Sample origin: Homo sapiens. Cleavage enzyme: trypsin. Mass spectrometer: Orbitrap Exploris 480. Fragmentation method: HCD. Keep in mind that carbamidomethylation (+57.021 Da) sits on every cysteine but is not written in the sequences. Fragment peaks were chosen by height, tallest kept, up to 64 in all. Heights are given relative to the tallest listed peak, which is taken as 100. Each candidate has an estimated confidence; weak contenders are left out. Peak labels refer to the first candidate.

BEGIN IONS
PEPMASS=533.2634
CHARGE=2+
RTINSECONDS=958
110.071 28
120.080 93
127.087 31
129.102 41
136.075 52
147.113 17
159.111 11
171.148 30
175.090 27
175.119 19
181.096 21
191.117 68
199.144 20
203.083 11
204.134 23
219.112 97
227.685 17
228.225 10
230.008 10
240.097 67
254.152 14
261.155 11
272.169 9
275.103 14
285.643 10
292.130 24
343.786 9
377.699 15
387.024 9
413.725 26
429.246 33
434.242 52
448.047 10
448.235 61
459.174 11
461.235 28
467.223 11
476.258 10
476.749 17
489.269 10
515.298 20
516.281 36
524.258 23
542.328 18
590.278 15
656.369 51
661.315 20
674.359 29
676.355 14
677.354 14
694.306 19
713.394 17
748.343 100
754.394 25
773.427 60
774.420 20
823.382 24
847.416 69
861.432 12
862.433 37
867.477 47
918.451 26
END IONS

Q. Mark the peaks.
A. 120.080 = imm(F); 129.102 = y(1)-H2O; 147.113 = y(1); 191.117 = a(2); 219.112 = b(2); 261.155 = y(2); 461.235 = y(4); 524.258 = p-H2O^2; 590.278 = y(5); 661.315 = y(6); 748.343 = y(7); 847.416 = y(8); 918.451 = y(9)

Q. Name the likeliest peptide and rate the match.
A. FAVSAEAENK
Assignment confidence: almost certain, 99%

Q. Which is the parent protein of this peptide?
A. Protein KHNYN (KHNYN, O15037), residues 14 to 23.

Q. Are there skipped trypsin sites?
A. None.

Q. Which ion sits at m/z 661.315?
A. The ion observed at m/z 661.315 is y(6). It represents the last 6 residues (AEAENK), charge 1+.

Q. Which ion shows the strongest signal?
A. m/z: 748.343 | Ion: y(7) | Description: the last 7 residues (SAEAENK), charge 1+